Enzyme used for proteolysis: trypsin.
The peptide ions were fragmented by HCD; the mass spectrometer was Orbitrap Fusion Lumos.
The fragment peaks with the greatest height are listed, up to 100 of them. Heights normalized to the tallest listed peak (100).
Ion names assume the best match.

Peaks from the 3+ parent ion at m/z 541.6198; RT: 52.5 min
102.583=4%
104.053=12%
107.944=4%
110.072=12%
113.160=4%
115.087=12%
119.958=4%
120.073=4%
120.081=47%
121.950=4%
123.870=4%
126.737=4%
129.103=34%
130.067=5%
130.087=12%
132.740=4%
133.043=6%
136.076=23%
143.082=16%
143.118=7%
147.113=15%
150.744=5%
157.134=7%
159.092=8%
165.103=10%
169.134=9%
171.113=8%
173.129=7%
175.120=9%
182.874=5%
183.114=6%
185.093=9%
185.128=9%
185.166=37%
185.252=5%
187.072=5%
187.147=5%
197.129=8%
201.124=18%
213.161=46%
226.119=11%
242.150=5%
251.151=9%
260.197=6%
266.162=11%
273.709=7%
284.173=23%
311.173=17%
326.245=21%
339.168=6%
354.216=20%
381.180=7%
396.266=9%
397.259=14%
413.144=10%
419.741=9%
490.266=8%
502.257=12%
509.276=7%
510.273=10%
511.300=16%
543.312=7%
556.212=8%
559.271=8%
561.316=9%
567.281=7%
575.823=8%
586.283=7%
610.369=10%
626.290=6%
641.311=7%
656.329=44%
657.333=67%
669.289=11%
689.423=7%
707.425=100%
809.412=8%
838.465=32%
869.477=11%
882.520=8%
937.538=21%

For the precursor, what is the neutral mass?
(m/z − 1.00728) × 3 = 1621.838 Da.

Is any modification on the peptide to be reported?
No, none to report.

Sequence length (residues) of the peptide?
15 residues long.

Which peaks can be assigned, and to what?
y1 +K (147.11), y2 +H (284.17), y3 +I (397.26), y4 +N (511.30), y5 +V (610.37), y6 +P (707.43), y6++ (354.22), y7 +M (838.47), y7++ (419.74), y8 +V (937.54), b2 +AA (143.08), y1-H2O (129.10), y1-NH3 (130.09), y2-H2O (266.16), b6-NH3 (556.21), b7-NH3 (669.29), a2 (115.09), internal PVN (311.17), internal PVNIH (561.32), immonium M (104.05), immonium H (110.07)

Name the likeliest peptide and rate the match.
AANDNSLVMPVNIHK (confidence 0.99)

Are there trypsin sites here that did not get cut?
It has none.

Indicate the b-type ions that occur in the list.
b2.